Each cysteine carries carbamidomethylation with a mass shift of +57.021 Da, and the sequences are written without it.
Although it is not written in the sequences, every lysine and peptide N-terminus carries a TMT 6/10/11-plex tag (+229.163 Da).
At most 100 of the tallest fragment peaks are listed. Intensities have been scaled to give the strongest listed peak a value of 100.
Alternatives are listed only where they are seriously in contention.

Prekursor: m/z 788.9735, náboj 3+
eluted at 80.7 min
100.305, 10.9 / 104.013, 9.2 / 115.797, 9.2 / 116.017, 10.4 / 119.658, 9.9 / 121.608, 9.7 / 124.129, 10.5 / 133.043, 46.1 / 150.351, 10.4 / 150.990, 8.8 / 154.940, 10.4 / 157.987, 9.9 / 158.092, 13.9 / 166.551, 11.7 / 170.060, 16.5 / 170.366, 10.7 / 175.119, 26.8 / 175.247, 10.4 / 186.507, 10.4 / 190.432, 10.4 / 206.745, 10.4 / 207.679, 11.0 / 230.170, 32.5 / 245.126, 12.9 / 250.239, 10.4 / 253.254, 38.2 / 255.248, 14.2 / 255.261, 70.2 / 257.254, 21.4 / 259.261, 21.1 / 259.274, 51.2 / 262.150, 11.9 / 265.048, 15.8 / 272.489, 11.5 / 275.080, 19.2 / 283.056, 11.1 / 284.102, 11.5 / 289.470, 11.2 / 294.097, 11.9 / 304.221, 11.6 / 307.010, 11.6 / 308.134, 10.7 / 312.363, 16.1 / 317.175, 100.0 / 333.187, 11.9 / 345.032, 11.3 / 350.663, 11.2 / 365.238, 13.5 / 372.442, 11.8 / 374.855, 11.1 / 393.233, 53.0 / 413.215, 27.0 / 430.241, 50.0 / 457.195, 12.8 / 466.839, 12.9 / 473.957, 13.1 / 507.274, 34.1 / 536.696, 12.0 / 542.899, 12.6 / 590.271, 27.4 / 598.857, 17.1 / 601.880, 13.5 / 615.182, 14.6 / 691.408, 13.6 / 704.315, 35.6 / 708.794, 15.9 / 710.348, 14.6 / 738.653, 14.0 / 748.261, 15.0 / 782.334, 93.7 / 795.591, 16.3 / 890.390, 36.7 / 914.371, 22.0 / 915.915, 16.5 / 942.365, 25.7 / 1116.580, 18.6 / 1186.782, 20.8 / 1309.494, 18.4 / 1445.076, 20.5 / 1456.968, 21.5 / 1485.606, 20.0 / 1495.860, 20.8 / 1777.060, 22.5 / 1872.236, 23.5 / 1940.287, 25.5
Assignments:
| m/z | ion |
|---|---|
| 175.119 | y1 +R |
| 262.150 | y2 +S |
| 333.187 | y3 +A |
| 430.241 | y4 +P |
| 590.271 | y5 +C |
| 704.315 | y6 +N |
| 890.390 | y7 +W |
| 1309.494 | y11 |
| 393.233 | b1 +Y |
| 507.274 | b2 +N |
| 782.334 | b4 +CD |
| 942.365 | b5 +C |
| 158.092 | y1-NH3 |
| 245.126 | y2-NH3 |
| 413.215 | y4-NH3 |
| 365.238 | a1 |
| 914.371 | a5 |
| 133.043 | imm. C(cam) |
| 230.170 | cleaved tag |
ID: YNCDCNCDGSWNCPASR [0.99]
Theoretical neutral mass: 2363.8979 Da
From protein: Uncharacterized protein (MGAL_10B054671, A0A8B6E647)
Measured neutral mass: 2363.899 Da
Residues the ladder does not order: C3-D4, C7-S10

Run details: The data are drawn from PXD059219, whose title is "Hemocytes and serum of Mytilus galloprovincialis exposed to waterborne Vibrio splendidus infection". The sample was prepared from Mytilus galloprovincialis. Experimental condition: run type: fraction series; material: hemocytes; tmt mix: 5 control and 5 Vibrio splendidus infected pools; fraction: high pH fraction 3. The digest was prepared with trypsin. Instrument: LTQ Orbitrap Elite.